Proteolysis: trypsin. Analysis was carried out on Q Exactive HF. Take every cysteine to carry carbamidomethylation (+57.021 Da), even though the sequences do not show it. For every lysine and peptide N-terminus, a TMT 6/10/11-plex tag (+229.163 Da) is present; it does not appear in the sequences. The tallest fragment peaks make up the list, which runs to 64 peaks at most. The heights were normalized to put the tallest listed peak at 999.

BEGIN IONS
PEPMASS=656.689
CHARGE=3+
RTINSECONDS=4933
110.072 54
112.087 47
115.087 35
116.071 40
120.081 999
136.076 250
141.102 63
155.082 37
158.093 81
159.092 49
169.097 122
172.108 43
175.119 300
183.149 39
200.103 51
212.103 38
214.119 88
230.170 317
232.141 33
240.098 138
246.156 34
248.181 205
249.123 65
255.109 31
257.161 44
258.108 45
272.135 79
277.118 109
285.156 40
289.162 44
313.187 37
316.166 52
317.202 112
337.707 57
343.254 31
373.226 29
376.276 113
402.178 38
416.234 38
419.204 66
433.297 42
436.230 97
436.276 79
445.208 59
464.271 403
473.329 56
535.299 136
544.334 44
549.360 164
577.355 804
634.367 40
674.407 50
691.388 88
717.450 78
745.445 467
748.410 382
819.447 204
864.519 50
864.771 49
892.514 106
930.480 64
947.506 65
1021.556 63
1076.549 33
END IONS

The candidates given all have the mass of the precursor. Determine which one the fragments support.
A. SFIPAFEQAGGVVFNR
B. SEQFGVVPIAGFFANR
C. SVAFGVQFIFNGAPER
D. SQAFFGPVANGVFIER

A

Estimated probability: 99%
Ion assignments:
120.08 → imm F
577.36 → b3
745.45 → b5
464.27 → b2
748.41 → y7
230.17 → whole tag
175.12 → y1
819.45 → y8
549.36 → a3
240.10 → int(EQ-H2O)
535.30 → y4
169.10 → int(PA)
317.20 → b1
277.12 → int(FE)
892.51 → b6
436.23 → y3
214.12 → int(GGV)
691.39 → y6
158.09 → y1-NH3
272.14 → y2-NH3
436.28 → a2
717.45 → a5
419.20 → y3-NH3
947.51 → y9
249.12 → int(FE-CO)
930.48 → y9-NH3
141.10 → int(PA-CO)
1021.56 → b7
445.21 → int(PAFE)
316.17 → int(PAF)
200.10 → int(QA)
674.41 → b4
864.52 → a6
112.09 → imm R-NH3
258.11 → int(EQ)
289.16 → y2
172.11 → int(QA-CO)
285.16 → int(AGGV)
634.37 → y5
313.19 → int(GGVV)
1076.55 → y10